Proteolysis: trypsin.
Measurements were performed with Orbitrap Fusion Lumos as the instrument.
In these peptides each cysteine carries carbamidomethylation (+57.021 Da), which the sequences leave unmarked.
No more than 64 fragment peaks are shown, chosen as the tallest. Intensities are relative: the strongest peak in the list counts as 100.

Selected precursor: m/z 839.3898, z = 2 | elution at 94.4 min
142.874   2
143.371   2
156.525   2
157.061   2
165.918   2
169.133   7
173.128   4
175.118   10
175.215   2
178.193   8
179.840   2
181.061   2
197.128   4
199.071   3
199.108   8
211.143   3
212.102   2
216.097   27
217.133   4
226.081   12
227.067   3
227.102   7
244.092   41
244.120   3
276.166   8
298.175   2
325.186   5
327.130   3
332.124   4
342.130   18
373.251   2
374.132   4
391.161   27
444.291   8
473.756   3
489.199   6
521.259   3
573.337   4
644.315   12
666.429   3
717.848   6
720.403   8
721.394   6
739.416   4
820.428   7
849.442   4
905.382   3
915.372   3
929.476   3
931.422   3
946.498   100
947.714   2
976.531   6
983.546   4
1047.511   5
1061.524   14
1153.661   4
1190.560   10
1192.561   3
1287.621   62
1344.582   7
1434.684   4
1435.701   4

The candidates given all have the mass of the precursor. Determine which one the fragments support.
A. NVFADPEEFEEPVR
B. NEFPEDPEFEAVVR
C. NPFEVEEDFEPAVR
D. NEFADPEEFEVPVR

B: NEFPEDPEFEAVVR.

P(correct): 99%
Peaks accounted for: 175.118 = y1, 199.108 = int PE-CO, 216.097 = a2, 226.081 = b2-H2O, 227.067 = b2-NH3, 227.102 = int PE, 244.092 = b2, 342.130 = int PED, 373.251 = y3, 374.132 = b3-NH3, 391.161 = b3, 444.291 = y4, 473.756 = y8(2+), 489.199 = int FPED, 573.337 = y5, 644.315 = y11(2+), 717.848 = y12(2+), 720.403 = y6, 849.442 = y7, 929.476 = y8-NH3, 946.498 = y8, 1061.524 = y9, 1190.560 = y10, 1287.621 = y11, 1434.684 = y12
Looks chimeric with: SLPVQGLSETVGILHK (2+), giving 298.175 = b3, 666.429 = y6, 983.546 = y9, 1153.661 = y11